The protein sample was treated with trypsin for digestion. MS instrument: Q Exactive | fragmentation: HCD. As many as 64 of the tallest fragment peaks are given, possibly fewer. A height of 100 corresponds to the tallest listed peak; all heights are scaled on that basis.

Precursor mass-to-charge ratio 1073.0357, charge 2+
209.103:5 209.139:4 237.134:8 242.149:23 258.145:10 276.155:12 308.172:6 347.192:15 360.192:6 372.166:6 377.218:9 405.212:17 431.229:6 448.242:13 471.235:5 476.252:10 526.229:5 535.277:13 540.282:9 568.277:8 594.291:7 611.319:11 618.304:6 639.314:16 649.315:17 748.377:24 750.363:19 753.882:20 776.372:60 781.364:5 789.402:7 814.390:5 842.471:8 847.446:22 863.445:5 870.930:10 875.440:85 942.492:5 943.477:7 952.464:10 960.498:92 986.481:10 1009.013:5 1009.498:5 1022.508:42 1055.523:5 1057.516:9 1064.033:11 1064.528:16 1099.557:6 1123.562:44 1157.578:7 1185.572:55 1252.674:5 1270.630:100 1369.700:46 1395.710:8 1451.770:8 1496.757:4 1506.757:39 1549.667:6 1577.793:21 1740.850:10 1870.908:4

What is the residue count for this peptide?
Peptide length = 19 residues.

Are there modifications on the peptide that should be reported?
No, nothing to report.

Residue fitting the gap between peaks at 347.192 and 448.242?
A residue mass of 101.048, that of threonine (T), matches the observed gap of 101.050.

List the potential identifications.
GALYYAHVFYPLTNSTAEK (confidence 99%)

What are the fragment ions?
{"209.10": "internal AH", "209.14": "internal HV-CO", "237.13": "internal HV", "242.15": "b3", "258.15": "y2-H2O", "276.16": "y2", "308.17": "internal AHV", "347.19": "y3", "372.17": "internal YAH", "377.22": "a4", "405.21": "b4", "448.24": "y4", "471.24": "internal YAHV", "535.28": "y5", "540.28": "a5", "568.28": "b5", "611.32": "a6", "639.31": "b6", "649.32": "y6", "748.38": "a7", "750.36": "y7", "753.88": "y13(2+)", "776.37": "b7", "789.40": "y14(2+)", "847.45": "a8", "863.45": "y8", "870.93": "y15(2+)", "875.44": "b8", "942.49": "y9-H2O", "943.48": "y9-NH3", "952.46": "y16(2+)", "960.50": "y9", "1009.01": "y17(2+)", "1009.50": "y17(2+) 13C", "1022.51": "b9", "1064.03": "prec-H2O(2+)", "1064.53": "prec-NH3(2+)", "1123.56": "y10", "1157.58": "a10", "1185.57": "b10", "1270.63": "y11", "1369.70": "y12", "1395.71": "b12", "1496.76": "b13", "1506.76": "y13", "1577.79": "y14", "1740.85": "y15"}

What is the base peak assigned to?
Ion y11 is the peak at m/z 1270.630: the last 11 residues (FYPLTNSTAEK), charge 1+.

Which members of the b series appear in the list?
b3, b4, b5, b6, b7, b8, b9, b10, b12 and b13.

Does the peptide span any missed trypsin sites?
Missed cleavages: none.

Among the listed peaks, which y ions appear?
y2, y3, y4, y5, y6, y7, y8, y9, y10, y11, y12, y13, y14, y15, y16 and y17.